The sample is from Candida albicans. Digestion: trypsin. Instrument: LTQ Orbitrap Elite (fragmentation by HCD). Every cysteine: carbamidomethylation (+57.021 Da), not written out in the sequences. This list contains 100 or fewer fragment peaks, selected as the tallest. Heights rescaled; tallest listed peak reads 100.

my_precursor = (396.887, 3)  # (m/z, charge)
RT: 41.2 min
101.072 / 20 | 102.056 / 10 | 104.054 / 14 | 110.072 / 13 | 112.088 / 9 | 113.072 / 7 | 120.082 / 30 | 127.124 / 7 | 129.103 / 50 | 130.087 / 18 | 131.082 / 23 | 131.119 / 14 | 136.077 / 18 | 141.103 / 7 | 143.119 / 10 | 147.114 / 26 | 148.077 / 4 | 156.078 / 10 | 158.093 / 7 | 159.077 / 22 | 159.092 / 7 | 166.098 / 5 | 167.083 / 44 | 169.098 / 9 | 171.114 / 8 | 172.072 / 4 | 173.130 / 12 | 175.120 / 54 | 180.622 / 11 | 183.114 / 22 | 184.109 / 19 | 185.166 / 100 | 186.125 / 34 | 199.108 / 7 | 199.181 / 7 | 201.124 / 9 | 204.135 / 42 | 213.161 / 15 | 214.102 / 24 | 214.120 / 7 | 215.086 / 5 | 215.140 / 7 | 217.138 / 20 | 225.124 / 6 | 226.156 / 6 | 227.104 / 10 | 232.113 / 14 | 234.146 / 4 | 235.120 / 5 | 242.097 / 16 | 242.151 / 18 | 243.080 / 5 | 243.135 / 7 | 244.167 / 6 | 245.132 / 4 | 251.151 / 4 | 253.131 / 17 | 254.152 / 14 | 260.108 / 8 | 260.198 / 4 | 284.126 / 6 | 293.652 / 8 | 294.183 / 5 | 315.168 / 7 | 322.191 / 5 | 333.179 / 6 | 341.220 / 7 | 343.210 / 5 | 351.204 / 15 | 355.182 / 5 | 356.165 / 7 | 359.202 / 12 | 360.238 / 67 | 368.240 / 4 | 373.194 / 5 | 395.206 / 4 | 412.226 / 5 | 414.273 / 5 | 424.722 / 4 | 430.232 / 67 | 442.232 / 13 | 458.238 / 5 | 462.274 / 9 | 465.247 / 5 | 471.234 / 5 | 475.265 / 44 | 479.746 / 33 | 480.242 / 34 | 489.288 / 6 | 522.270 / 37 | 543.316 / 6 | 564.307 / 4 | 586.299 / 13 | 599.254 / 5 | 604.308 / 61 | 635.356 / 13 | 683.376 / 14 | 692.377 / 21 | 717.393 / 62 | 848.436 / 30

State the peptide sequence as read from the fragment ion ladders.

The 3+ precursor ion, m/z 396.887, has neutral mass 1187.639 Da.

y ladder, starting at 19.018 for water plus a proton, read from the C-terminus:
y1 175.120: +156.102 = R
y3 360.238: +185.118 = a gap (could be G + K, in either order)
y4 475.265: +115.027 = D
y5 604.308: +129.043 = E
y6 717.393: +113.085 = L/I
y7 848.436: +131.043 = M
The gap from the last y ion to the whole peptide (MH+) is 340.21, which corresponds to an unread stretch

Start at 1.007 (a proton) and follow the b series from the N-terminus:
b2 213.161: +212.154 = a gap (could be L/I + V, in either order)
b3 341.220: +128.059 = Q

Partial sequence: {212.154}QMLED{185.118}R. Each L may be isoleucine.

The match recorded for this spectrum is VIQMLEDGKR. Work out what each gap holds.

Gap 212.154 -> VI (212.152)
Gap 185.118 -> GK (185.116)
Whole peptide: calculated 1187.633 Da, measured 1187.639.

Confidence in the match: very strong
Identified fragments: 185.166 -> a2, 360.238 -> y3, 717.393 -> y6, 604.308 -> y5, 175.120 -> y1, 475.265 -> y4, 480.242 -> y8-NH3 2+, 479.746 -> y8-H2O 2+, 848.436 -> y7, 101.072 -> Q immonium, 213.161 -> b2, 104.054 -> M immonium, 586.299 -> y5-H2O, 359.202 -> y6 2+, 180.622 -> y3 2+, 102.056 -> E immonium, 112.088 -> R-NH3 immonium, 293.652 -> y5-H2O 2+, 158.093 -> y1-NH3, 341.220 -> b3, 343.210 -> y3-NH3, 373.194 -> internal IQM, 458.238 -> y4-NH3, 424.722 -> y7 2+
Looks chimeric with: TGLGNFGK [z=2] - 147.114 -> y1, 159.077 -> b2, 204.135 -> y2, 351.204 -> y3, 465.247 -> y4, 522.270 -> y5, 635.356 -> y6, 692.377 -> y7